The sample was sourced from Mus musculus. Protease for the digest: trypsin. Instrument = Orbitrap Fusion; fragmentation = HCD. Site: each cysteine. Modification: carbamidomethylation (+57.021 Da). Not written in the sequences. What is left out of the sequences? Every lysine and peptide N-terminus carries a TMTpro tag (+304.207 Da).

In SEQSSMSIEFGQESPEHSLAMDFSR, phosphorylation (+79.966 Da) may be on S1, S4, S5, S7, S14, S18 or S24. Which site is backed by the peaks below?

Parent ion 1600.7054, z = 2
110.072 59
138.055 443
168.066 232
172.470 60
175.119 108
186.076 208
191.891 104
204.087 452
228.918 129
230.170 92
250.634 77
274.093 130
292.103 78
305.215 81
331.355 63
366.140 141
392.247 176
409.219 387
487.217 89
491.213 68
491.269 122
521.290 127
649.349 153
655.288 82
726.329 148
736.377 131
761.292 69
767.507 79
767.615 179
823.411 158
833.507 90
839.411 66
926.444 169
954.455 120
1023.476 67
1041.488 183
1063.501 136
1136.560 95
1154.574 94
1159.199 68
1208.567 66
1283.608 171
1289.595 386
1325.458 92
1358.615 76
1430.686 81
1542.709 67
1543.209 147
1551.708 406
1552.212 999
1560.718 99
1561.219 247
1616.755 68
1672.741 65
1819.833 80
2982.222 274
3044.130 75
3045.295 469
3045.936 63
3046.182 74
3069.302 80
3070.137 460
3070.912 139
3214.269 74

The modified residue is S14: SEQSSMSIEFGQES[Phospho]PEHSLAMDFSR. Localization to S14 is in line with y8 at 926.444, y9 at 1063.501 and y11 at 1289.595; localization to S18 is not. The evidence from b7 at 1041.488, b8 at 1154.574 and b9 at 1283.608 fits S14 and not S7. Ion evidence (b5 at 823.411, b7 at 1041.488 and b9 at 1283.608) fits S14, not S5.

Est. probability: 0.99
Assigned peaks: 1552.212 parent-98^2+ iso1, 1551.708 parent-98^2+, 409.219 y3, 1289.595 y11, 1041.488 b7, 392.247 b1, 1283.608 b9, 926.444 y8, 823.411 b5, 649.349 b3, 726.329 y6, 1063.501 y9, 736.377 b4, 521.290 b2, 954.455 b6, 175.119 y1, 1136.560 b8-18, 1154.574 b8, 655.288 y5, 1430.686 b10, 305.215 cleaved tag, 1358.615 y12-98, 1023.476 b7-18, 839.411 y7, 1672.741 y15-98, 110.072 imm(H)